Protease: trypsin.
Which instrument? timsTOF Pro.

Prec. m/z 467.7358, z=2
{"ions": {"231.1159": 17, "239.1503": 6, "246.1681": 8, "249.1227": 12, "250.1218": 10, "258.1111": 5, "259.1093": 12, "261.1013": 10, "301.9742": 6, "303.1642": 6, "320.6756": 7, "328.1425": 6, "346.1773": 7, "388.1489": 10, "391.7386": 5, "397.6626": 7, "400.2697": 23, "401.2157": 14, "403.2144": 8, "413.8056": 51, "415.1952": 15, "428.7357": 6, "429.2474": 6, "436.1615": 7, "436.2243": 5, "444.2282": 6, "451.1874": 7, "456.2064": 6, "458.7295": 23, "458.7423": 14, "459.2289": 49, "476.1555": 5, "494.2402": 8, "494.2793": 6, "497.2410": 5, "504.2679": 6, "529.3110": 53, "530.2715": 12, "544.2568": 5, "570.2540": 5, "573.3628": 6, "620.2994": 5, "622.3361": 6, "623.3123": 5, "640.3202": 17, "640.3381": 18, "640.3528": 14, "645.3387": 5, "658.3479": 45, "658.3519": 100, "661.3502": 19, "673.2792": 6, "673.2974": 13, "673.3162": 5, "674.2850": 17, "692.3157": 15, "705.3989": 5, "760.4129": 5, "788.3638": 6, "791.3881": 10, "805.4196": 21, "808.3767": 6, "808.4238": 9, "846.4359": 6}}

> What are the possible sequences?
EFEERPK (confident)

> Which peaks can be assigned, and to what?
249.1227 -> a2 | 259.1093 -> b2-H2O | 320.6756 -> y5-H2O(2+) | 388.1489 -> b3-H2O | 400.2697 -> y3 | 403.2144 -> y6(2+) | 415.1952 -> internal EER | 458.7295 -> precursor-H2O(2+) | 459.2289 -> precursor-NH3(2+) | 529.3110 -> y4 | 640.3381 -> y5-H2O | 658.3519 -> y5 | 673.2974 -> b5-H2O | 674.2850 -> b5-NH3 | 788.3638 -> b6 | 805.4196 -> y6